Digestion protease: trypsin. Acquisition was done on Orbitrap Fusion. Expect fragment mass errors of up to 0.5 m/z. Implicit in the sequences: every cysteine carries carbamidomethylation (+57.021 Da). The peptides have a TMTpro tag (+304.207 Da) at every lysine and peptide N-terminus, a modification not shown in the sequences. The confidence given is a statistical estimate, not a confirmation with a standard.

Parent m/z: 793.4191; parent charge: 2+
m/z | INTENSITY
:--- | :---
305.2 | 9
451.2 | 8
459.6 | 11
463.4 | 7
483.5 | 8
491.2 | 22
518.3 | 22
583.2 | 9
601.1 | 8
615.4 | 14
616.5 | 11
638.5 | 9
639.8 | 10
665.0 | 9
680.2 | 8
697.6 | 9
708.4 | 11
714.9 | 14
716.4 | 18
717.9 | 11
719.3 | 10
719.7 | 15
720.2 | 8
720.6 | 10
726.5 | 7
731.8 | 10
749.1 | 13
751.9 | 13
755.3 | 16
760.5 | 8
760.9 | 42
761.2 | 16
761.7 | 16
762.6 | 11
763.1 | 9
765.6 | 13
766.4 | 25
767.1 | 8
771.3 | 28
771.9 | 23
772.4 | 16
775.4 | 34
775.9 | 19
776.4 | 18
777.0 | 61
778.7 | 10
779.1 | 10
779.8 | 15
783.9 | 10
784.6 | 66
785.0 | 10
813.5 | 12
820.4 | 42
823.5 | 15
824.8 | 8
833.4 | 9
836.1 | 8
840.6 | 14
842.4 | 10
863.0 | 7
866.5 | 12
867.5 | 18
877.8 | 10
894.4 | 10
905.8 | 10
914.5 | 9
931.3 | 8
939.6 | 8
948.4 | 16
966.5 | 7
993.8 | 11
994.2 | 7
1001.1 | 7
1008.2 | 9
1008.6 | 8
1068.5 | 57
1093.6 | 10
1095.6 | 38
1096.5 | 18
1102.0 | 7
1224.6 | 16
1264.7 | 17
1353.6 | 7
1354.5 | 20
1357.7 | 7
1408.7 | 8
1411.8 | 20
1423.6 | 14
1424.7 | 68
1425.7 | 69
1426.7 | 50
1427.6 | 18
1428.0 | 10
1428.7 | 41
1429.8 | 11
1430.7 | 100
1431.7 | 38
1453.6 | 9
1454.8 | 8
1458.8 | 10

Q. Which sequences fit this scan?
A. GEFQTSNPVFR (high)

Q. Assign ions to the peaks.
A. 463.4 a2 | 491.2 b2 | 518.3 y4 | 638.5 b3 | 719.3 y6 | 766.4 b4 | 784.6 precursor-H2O^2 | 820.4 y7 | 867.5 b5 | 948.4 y8 | 1068.5 b7 | 1095.6 y9 | 1096.5 y9 iso1 | 1224.6 y10 | 1264.7 b9 | 1411.8 b10

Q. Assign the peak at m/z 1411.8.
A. m/z 1411.8 is identified as b10, representing the first 10 residues (GEFQTSNPVF), charge 1+.